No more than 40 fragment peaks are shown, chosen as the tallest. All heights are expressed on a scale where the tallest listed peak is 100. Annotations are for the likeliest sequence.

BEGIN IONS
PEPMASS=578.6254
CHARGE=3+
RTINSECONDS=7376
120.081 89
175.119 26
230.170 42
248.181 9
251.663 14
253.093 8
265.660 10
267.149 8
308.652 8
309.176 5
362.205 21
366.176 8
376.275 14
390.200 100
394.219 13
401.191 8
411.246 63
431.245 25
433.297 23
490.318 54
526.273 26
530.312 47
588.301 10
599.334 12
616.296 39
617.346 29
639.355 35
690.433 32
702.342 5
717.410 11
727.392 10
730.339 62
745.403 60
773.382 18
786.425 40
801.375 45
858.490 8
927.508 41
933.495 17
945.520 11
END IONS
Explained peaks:
175.119 y1
411.246 y3
526.273 y4
639.355 y5
786.425 y6
933.495 y7
390.200 b1
616.296 b3
730.339 b4
801.375 b5
394.219 y3-NH3
362.205 a1
588.301 a3
702.342 a4
773.382 a5
253.093 internal DH
366.176 internal LDH
120.081 imm. F
230.170 tag ion
Candidates:
* [TMT6plex]-C[Carbamidomethyl]PENAFFLDHVR, 0.99
Modifications: a TMT 6/10/11-plex tag on the N-terminus and carbamidomethylation on C1; Theoretical neutral mass: 1732.8558 Da; Share of listed intensity explained: 60%; Source protein: Unconventional myosin-Ic (MYO1C, O00159); Position in protein: 802-813; Species: Homo sapiens; Residues whose order the peaks leave open: P2-E3, H10-V11
Probably co-isolated: [TMT6plex]-NSVSQISVLSGGK[TMT6plex], charge 3, m/z 578.67; its peaks: y1 376.275, b2 431.245, y2 433.297, y3 490.318, b3 530.312, b4 617.346, y5 690.433, b5 745.403, b6 858.490, b7 945.520

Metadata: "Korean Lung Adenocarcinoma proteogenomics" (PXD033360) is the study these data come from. Organism of origin: Homo sapiens. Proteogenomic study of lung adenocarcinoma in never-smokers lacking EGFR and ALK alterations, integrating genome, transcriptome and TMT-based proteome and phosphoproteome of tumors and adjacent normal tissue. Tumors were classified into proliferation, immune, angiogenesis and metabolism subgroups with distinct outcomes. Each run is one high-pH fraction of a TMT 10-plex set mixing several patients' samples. The sample: material: lung tissue; clinical group: never-smoker lung adenocarcinoma without EGFR or ALK alteration; extract: tryptic peptides, high-pH reversed-phase fraction, global proteome; fraction: 12. The protease used was trypsin. These are HCD spectra acquired on Q Exactive.